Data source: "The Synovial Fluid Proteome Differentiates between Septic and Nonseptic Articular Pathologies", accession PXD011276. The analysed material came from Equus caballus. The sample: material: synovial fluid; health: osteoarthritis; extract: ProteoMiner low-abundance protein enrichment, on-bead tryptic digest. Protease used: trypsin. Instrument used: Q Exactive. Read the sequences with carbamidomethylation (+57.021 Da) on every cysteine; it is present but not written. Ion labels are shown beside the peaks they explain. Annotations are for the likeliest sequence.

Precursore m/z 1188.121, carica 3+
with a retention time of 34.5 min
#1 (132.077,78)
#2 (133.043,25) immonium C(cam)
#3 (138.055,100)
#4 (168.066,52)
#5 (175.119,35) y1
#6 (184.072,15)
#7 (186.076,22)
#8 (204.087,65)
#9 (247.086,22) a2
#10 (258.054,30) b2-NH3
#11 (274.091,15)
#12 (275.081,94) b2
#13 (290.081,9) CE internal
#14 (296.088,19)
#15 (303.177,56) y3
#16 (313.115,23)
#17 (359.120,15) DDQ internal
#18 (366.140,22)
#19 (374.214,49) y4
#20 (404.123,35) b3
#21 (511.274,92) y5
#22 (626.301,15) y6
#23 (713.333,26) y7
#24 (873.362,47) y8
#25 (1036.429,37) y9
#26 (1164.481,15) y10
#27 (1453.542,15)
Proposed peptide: NCETNTDDQLICMNNNGDCEQYCSDHAGAR
Posterior probability: 90%
Modified residues: only the fixed ones | Formula: C135H208N46O58S5 | Explained intensity: 59% | Backbone bonds with an ion: 11 of 29 | Source protein: Coagulation factor VII (F7, F7ABW7) | Residues: 120-149 | Taxon: Equus caballus | Observed mass: 3561.341 Da